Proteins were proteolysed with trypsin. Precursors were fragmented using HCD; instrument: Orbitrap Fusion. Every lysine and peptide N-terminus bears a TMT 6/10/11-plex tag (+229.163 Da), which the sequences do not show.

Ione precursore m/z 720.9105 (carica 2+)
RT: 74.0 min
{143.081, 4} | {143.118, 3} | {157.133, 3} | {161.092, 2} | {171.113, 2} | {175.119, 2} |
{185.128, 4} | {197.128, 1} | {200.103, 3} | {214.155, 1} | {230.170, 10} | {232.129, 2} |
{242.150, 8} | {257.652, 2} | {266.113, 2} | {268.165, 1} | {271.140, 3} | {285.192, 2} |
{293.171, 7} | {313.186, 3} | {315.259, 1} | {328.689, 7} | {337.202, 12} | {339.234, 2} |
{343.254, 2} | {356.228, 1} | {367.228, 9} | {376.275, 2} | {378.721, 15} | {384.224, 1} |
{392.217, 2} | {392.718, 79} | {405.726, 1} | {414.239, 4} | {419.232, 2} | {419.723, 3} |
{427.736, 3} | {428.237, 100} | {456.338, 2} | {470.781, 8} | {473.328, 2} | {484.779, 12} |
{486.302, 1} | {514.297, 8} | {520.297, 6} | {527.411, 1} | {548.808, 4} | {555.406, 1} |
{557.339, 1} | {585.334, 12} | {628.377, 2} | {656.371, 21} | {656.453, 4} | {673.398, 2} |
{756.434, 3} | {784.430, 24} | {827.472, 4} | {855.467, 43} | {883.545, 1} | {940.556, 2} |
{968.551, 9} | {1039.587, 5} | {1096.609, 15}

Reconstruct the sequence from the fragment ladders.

The precursor at m/z 720.9105 with charge 2+ has a neutral mass of 1439.806 Da.

The b ladder begins at 1.007 (a proton) and is read from the N-terminus:
b1 367.228: +366.221 = H with the terminal +229.16
b2 514.297: +147.069 = F
b3 585.334: +71.037 = A
b4 656.371: +71.037 = A
b5 784.430: +128.059 = Q
b6 855.467: +71.037 = A
b7 968.551: +113.084 = L/I
b8 1039.587: +71.036 = A
b9 1096.609: +57.022 = G
From: last b ion; to: whole peptide (MH+ - H2O); difference: 326.19 = residues left unassigned

These steps get as far as HFAAQALAG<gap 326.19>, leaving the gaps open. Read L as L or I.

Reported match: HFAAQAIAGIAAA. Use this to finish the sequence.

- IAAA: calculated 326.195, observed 326.19
Whole peptide: calculated 1439.809 Da, measured 1439.806.

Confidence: near certain
Identified fragments: 143.081 is y2-H2O, 143.118 is GI-CO internal, 157.133 is AI-CO internal, 161.092 is y2, 171.113 is GI internal, 185.128 is AI internal, 200.103 is AQ internal, 230.170 is cleaved tag, 232.129 is y3, 242.150 is IAG internal, 271.140 is AAQ internal, 313.186 is QAI internal, 339.234 is a1, 367.228 is b1, 384.224 is AQAI internal, 419.232 is b6-H2O^2+, 419.723 is b6-NH3^2+, 428.237 is b6^2+, 484.779 is b7^2+, 486.302 is a2, 514.297 is b2, 520.297 is b8^2+, 548.808 is b9^2+, 557.339 is a3, 585.334 is b3, 628.377 is a4, 656.371 is b4, 756.434 is a5, 784.430 is b5, 827.472 is a6, 855.467 is b6, 940.556 is a7, 968.551 is b7, 1039.587 is b8, 1096.609 is b9